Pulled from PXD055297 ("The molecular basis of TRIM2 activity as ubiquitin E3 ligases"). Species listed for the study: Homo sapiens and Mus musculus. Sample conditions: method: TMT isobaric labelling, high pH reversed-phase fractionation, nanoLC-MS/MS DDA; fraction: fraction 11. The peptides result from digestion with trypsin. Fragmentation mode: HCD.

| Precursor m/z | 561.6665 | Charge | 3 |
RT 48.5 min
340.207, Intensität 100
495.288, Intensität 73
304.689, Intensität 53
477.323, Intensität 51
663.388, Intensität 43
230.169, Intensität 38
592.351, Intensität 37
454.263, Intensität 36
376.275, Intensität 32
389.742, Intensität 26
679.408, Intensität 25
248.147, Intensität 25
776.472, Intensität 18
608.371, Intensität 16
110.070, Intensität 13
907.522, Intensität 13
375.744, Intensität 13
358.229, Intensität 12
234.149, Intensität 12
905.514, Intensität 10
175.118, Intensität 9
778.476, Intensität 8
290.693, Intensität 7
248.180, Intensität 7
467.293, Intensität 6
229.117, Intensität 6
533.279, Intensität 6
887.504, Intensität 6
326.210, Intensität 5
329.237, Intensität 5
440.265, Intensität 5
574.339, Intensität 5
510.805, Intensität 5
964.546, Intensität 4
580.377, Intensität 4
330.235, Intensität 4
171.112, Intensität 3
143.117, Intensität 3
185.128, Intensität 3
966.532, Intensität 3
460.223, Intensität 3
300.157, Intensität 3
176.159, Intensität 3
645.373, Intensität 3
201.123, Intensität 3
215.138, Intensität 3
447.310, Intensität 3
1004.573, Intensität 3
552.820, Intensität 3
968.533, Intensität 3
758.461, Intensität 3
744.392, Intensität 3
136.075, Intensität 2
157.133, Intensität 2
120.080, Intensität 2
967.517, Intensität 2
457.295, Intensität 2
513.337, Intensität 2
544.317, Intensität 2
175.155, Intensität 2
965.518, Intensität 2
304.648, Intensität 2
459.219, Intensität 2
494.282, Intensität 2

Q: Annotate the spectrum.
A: 110.070 Imm-H, 143.117 int AV-CO, 157.133 int LA-CO, 171.112 int AV, 185.128 int LA, 201.123 int VE-CO, 229.117 int VE, 230.169 intact tag, 248.147 b2++, 300.157 int AVE, 304.689 b3++, 330.235 a1, 340.207 b4++, 358.229 b1, 376.275 y1, 389.742 b5++, 454.263 b6++, 467.293 a2, 477.323 y2, 494.282 y7-NH3++, 495.288 b2, 510.805 b7++, 574.339 y3-H2O, 580.377 a3, 592.351 y3, 608.371 b3, 645.373 y4-H2O, 663.388 y4, 679.408 b4, 758.461 y5-H2O, 776.472 y5, 778.476 b5, 887.504 y6-H2O, 905.514 y6, 907.522 b6, 1004.573 y7

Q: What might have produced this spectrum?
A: (+229.16)-QHLAVELADTK(+229.16), probability 99%

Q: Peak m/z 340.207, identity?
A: The ion b4++ gives the peak at m/z 340.207; it corresponds to the first 4 residues (QHLA), charge 2+.

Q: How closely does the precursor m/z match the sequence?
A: By calculation the m/z is 561.6662, which means an error of +0.5 ppm.